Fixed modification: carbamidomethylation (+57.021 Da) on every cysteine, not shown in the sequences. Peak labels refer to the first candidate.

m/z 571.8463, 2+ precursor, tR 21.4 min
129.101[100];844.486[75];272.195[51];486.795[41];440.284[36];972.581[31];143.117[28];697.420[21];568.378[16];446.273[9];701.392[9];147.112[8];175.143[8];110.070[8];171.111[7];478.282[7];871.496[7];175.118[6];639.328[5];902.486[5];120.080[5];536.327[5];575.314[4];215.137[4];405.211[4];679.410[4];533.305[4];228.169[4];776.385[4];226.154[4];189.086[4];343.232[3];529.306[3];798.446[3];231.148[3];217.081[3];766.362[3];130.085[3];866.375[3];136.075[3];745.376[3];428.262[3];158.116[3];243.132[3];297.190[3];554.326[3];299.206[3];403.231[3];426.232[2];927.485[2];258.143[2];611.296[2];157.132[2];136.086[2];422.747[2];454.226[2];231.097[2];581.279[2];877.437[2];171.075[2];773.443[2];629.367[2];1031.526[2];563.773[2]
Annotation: y1+ = 147.112 | y6+ = 697.420 | y7+ = 844.486 | y7++ = 422.747 | y8+ = 972.581 | y8++ = 486.795 | b2+ = 171.111 | b3+ = 299.206 | b4+ = 446.273 | y1-H2O+ = 129.101 | y1-NH3+ = 130.085 | y6-H2O+ = 679.410 | y8-NH3++ = 478.282 | b4-H2O+ = 428.262 | b8-NH3++ = 426.232 | a2+ = 143.117 | imm. F = 120.080
Candidates:
- GIKFPDPLKK, probability 90%
Mass error: -6.9 ppm

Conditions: Organism(s): Flavobacterium johnsoniae UW101. Conditions of this sample: strain: UW101; material: soluble fraction; extract: SDS-PAGE gel bands, trypsin digest. Peptides were generated by digestion with trypsin. These spectra were measured on Orbitrap Fusion Lumos.